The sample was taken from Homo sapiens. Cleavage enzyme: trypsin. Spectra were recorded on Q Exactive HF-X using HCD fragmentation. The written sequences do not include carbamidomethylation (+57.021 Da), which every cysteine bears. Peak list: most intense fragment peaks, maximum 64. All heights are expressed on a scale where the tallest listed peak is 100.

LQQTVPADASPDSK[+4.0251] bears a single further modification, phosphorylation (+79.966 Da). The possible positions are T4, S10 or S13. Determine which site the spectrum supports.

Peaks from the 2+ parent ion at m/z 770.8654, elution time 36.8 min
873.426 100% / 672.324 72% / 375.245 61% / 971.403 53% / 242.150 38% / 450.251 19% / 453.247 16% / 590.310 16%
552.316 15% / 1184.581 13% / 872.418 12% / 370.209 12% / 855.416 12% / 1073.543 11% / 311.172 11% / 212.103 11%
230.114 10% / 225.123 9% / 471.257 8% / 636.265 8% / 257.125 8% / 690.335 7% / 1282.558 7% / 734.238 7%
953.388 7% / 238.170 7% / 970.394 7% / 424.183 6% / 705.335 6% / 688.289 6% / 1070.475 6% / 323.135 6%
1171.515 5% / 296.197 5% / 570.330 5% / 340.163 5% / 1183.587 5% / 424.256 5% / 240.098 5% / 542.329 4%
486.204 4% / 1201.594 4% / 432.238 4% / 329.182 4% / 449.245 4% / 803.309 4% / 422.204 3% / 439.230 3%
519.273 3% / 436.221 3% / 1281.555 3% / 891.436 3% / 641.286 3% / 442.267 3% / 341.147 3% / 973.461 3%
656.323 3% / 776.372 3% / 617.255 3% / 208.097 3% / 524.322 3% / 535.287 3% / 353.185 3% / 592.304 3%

LQQTVPADAS[+79.9663]PDSK[+4.0251], modified at S10. The assignment to S10 agrees with y2 at 238.170 and y4 at 450.251, while the assignment to S13 does not. What is seen for b4 at 471.257, y6 at 688.289 and y9 at 971.403 fits S10 and does not fit T4.

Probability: 99%
Peak labels:
212.10,int(QT-18)
225.12,b2-17
230.11,int(QT)
238.17,y2
242.15,b2
257.13,int(QQ)
311.17,int(QTV-18)
329.18,int(QTV)
353.19,b3-17
370.21,b3
432.24,y4-18
450.25,y4
453.25,b4-18
471.26,b4
486.20,y9^2
519.27,y5-98
542.33,a5
552.32,b5-18
570.33,b5
590.31,y6-98
617.26,y5
641.29,y12-18^2
688.29,y6
705.34,y7-98
776.37,y8-98
803.31,y7
873.43,y9-98
953.39,y9-18
971.40,y9
1070.48,y10
1073.54,y11-98
1171.52,y11
1201.59,y12-98
1282.56,y12-17